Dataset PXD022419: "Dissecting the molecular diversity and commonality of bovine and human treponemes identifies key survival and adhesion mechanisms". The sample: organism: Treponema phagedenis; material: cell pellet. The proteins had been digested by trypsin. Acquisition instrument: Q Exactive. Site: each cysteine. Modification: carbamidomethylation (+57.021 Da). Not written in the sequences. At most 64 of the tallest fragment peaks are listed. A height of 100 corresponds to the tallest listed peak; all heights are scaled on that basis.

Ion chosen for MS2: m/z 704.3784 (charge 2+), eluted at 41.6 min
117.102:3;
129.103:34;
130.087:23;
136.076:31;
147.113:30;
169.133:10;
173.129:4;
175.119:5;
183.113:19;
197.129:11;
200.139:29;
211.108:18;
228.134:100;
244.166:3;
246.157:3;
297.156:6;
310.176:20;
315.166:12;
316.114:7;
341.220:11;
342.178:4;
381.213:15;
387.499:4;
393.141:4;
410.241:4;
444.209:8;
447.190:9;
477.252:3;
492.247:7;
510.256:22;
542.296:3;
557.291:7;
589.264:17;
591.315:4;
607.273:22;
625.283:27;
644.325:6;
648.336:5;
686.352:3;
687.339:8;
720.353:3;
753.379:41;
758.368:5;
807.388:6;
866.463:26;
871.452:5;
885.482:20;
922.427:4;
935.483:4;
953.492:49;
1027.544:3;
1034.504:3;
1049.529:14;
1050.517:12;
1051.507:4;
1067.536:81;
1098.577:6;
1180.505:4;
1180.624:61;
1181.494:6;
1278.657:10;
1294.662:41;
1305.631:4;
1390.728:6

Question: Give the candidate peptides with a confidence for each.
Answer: INLNSLKDEAYK
ID confidence: 99%

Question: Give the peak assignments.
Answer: y1-H2O at 129.103, y1-NH3 at 130.087, Y immonium at 136.076, y1 at 147.113, a2 at 200.139, b2-NH3 at 211.108, b2 at 228.134, int. LNS-H2O at 297.156, y2 at 310.176, int. LNS at 315.166, int. DEA at 316.114, b3 at 341.220, int. NLN at 342.178, y3 at 381.213, int. KDEA at 444.209, y8(2+) at 477.252, y4-H2O at 492.247, y4 at 510.256, b5 at 542.296, y5-H2O at 607.273, y5 at 625.283, y6 at 753.379, y7 at 866.463, y8-H2O at 935.483, y8 at 953.492, b9 at 1027.544, y9-H2O at 1049.529, y9-NH3 at 1050.517, y9 at 1067.536, b10 at 1098.577, y10 at 1180.624, y11 at 1294.662

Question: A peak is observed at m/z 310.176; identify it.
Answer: Peak at m/z 310.176, assigned y2: the last 2 residues (YK), charge 1+.

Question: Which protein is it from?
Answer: Cyclodeaminase/cyclohydrolase family protein (FUT82_13480, A0AAE6IVW3, Treponema phagedenis), residues 167 to 178; the same sequence is also encoded elsewhere (other genes: 1).

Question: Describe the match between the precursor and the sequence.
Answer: The computed m/z is 704.3775; the error is therefore +1.2 ppm.

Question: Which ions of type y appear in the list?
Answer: y1, y2, y3, y4, y5, y6, y7, y8, y9, y10 and y11.